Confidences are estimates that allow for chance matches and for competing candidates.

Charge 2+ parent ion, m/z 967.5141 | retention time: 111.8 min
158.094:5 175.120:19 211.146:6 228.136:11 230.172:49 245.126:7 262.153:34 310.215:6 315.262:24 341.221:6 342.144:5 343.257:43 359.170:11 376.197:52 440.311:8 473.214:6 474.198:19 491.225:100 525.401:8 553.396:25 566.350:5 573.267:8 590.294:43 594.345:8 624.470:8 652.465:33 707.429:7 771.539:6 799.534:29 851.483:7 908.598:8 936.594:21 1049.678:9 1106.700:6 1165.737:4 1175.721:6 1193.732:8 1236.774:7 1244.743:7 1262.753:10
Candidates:
* (tmt)-LPLVFHLGSC(triox)VDNSR (confidence 90%)
PTMs: a TMT 6/10/11-plex tag on the N-terminus and trioxidation on C10
Formula: C81[13C]4H137N22[15N]O26S
Monoisotopic mass: 1932.9930 Da
Explained intensity: 92%
Backbone bonds with an ion: 14 of 14
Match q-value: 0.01
Protein match: Carbon monoxide dehydrogenase (Dhaf_2798, B8FXA3)
Residues: 539-553
Organism: Desulfitobacterium hafniense
Precursor neutral mass: 1933.014 Da
Order taken from the database: none
Matched peaks: y1-NH3 (158.094) | y1 (175.120) | int. PL (211.146) | cleaved tag (230.172) | y2-NH3 (245.126) | y2 (262.153) | int. PLV (310.215) | a1 (315.262) | b1 (343.257) | y3-NH3 (359.170) | y3 (376.197) | b2 (440.311) | y4-H2O (473.214) | y4-NH3 (474.198) | y4 (491.225) | a3 (525.401) | b3 (553.396) | y5-NH3 (573.267) | y5 (590.294) | int. PLVFH (594.345) | a4 (624.470) | b4 (652.465) | int. PLVFHL (707.429) | a5 (771.539) | b5 (799.534) | a6 (908.598) | b6 (936.594) | b7 (1049.678) | b8 (1106.700) | a9 (1165.737) | b9-H2O (1175.721) | b9 (1193.732)

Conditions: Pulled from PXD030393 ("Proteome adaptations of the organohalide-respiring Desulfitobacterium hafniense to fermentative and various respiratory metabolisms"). The sample material stems from Desulfitobacterium hafniense DCB-2. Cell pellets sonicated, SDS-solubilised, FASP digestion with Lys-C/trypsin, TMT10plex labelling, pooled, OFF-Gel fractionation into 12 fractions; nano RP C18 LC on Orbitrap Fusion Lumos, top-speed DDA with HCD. Sample details: strain: DCB-2; material: cells; extract: OFF-Gel peptide fraction; fraction: 04. The proteins underwent trypsin digestion. Spectra were recorded on Orbitrap Fusion Lumos using HCD fragmentation.